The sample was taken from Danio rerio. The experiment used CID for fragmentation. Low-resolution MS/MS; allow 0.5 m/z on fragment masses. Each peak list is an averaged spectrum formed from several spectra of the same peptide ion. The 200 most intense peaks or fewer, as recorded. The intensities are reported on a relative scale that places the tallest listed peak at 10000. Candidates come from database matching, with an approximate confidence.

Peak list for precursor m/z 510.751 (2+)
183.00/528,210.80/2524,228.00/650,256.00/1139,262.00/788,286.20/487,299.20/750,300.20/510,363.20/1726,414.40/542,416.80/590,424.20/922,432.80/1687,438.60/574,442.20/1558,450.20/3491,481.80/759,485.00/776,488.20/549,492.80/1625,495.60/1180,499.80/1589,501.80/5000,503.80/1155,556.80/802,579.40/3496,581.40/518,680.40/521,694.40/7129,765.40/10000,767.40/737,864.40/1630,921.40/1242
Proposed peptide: VGVADESTSR, probability 99%
Mods: none
Calculated mass: 1019.4884 Da
Matched intensity: 71%
Bonds covered: 8 of 9
What each peak is: 765.40 [y7] | 694.40 [y6] | 501.80 [parent-H2O++] | 579.40 [y5] | 450.20 [y4] | 363.20 [y3] | 432.80 [y8++] | 864.40 [y8] | 442.20 [b5] | 921.40 [y9] | 256.00 [b3] | 424.20 [b5-H2O] | 262.00 [y2] | 299.20 [a4]